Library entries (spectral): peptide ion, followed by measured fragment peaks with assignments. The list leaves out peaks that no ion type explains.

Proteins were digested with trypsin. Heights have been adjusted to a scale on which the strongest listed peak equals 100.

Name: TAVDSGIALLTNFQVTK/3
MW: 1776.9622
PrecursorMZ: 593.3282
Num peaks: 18
145.09 6 a2
248.16 12 y2
347.22 12 y3
531.24 16 b6
622.35 24 y5
644.32 22 b7
697.35 21 b8-H2O
715.35 27 b8
803.45 9 y15++
810.42 15 b9-H2O
819.43 9 y7-H2O
828.44 24 b9
837.45 100 y7
933.50 12 y8-NH3
941.52 12 b10
950.51 58 y8
1117.61 9 y10-NH3
1134.63 15 y10
Certainty: 99%

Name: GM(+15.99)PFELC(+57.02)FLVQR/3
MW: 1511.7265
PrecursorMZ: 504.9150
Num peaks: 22
120.08 25 imm. F
133.04 11 imm. C(cam)
175.12 14 y1
205.06 17 b2
258.16 8 y4++
303.18 21 y2
374.17 39 int PFE
402.25 78 y3
411.71 8 y6++
449.18 14 b4
515.33 77 y4
578.23 20 b5
662.40 100 y5
691.31 33 b6
822.44 47 y6
851.33 22 b7
935.52 8 y7
998.42 9 b8
1064.55 20 y8
1111.50 6 b9
1211.61 17 y9
1308.69 14 y10
Certainty: 99%

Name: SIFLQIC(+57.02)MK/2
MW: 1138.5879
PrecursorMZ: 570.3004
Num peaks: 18
120.08 8 imm. F
173.13 29 a2
201.12 13 b2
233.16 6 int IF-CO
261.16 5 int IF
348.19 14 b3
438.18 18 y3
443.27 2 b4-H2O
461.28 3 b4
470.24 13 y7++
551.27 18 y4
589.34 3 b5
662.30 7 y5-NH3
679.33 41 y5
702.42 1 b6
792.41 36 y6
939.48 100 y7
993.49 2 b8
Certainty: 99%